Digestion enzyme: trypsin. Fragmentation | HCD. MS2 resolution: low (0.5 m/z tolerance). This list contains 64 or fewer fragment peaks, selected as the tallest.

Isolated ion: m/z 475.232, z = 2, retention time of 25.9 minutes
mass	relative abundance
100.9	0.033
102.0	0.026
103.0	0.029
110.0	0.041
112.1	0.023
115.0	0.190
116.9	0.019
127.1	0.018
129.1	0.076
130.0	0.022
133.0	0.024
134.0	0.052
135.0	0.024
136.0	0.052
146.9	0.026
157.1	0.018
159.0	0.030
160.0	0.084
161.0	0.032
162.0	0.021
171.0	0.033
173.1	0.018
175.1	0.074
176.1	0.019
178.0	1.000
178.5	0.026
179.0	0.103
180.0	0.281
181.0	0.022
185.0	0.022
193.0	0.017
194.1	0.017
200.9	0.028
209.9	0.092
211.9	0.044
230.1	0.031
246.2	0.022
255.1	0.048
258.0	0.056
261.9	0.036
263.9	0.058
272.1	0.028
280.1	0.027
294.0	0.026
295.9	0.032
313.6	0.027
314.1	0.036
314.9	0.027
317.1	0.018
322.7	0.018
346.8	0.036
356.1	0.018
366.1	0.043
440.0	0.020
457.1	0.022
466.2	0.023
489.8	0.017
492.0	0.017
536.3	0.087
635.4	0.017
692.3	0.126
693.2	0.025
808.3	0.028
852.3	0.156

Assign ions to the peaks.
175.1 → y1 +R
272.1 → y2 +P
536.3 → y4 +YT
692.3 → y6 +GV
852.3 → y7 +C(+57.02)
258.0 → b2 +PC(+57.02)
157.1 → y1-H2O
255.1 → y2-NH3
230.1 → a2
466.2 → precursor-H2O^2+
136.0 → imm Y
693.2 → y6 isotope

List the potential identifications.
PC(+57.02)GVYTPR
Confidence in the match: firm

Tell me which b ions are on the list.
b2.

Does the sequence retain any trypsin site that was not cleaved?
No missed sites.